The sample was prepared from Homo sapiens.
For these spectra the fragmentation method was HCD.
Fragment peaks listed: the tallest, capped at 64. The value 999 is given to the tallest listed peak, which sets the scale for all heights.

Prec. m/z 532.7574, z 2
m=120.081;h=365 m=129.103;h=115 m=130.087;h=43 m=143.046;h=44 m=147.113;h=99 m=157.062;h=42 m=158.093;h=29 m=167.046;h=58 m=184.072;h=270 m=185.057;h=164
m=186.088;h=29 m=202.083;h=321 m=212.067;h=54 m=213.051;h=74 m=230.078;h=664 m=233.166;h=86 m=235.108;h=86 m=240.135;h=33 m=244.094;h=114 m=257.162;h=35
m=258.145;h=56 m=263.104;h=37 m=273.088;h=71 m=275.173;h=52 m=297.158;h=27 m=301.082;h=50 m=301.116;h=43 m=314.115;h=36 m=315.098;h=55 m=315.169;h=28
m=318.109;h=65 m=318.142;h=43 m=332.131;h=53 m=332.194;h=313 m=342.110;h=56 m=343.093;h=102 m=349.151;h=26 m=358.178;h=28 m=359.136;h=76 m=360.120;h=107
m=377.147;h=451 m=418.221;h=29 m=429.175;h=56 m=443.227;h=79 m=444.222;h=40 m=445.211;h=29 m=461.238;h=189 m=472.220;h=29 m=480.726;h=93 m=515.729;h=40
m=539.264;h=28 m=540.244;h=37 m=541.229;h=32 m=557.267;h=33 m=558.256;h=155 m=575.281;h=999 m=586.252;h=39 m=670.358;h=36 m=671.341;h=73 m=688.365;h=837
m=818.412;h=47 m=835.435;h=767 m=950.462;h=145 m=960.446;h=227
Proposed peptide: NDFINEGQK - uncertain; or NDFLNEGQK - uncertain
Neutral mass: 1063.500 Da
Ions assigned (first sequence):
120.08,F immonium
129.10,y_1-H2O
130.09,y_1-NH3
147.11,y_1
158.09,internal GQ-CO
186.09,internal GQ
202.08,a_2
212.07,b_2-H2O
213.05,b_2-NH3
230.08,b_2
235.11,internal DF-CO
244.09,internal NE
257.16,y_2-H2O
258.15,y_2-NH3
263.10,internal DF
275.17,y_2
301.12,internal NEG
315.17,y_3-NH3
332.19,y_3
349.15,a_3
359.14,b_3-H2O
360.12,b_3-NH3
377.15,b_3
418.22,y_7 2+
429.18,internal NEGQ
443.23,y_4-H2O
461.24,y_4
472.22,b_4-H2O
557.27,y_5-H2O
558.26,y_5-NH3
575.28,y_5
670.36,y_6-H2O
671.34,y_6-NH3
688.37,y_6
818.41,y_7-NH3
835.44,y_7
950.46,y_8